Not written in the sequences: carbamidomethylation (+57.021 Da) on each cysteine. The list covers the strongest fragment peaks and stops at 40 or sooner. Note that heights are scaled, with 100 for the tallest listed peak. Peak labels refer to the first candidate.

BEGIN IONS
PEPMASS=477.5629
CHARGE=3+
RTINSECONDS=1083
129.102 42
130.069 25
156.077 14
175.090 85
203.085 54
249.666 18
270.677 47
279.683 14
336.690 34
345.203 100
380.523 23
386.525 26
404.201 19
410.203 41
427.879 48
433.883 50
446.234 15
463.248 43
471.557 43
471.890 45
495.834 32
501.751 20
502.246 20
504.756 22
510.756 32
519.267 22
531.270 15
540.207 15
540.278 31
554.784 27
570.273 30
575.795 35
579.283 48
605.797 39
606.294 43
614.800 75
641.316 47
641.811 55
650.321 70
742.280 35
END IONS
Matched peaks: 175.090 [a2], 203.085 [b2], 336.690 [y5-NH3++], 345.203 [y5++], 386.525 [y9+++], 410.203 [y10+++], 433.883 [y11+++], 446.234 [y7++], 471.557 [parent-H2O+++], 471.890 [parent-NH3+++], 501.751 [y8-H2O++], 510.756 [y8++], 570.273 [y9-H2O++], 579.283 [y9++], 605.797 [y10-H2O++], 606.294 [y10-NH3++], 614.800 [y10++], 641.316 [b11++], 641.811 [y11-NH3++], 650.321 [y11++], 742.280 [b7]
Candidates, best first:
#1 MAAHESDARRRM (0.99)
Modified residues: none | Formula: C55H95N23O18S2 | Calculated mass: 1429.6667 Da | Error: +0.1 ppm | Share of listed intensity explained: 66% | Cleavages seen: 7 of 11 | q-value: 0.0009

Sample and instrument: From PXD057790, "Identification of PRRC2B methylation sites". Material from Homo sapiens was analysed. Proteins were subjected to digestion with chymotrypsin. Recorded with HCD fragmentation (instrument: Q Exactive).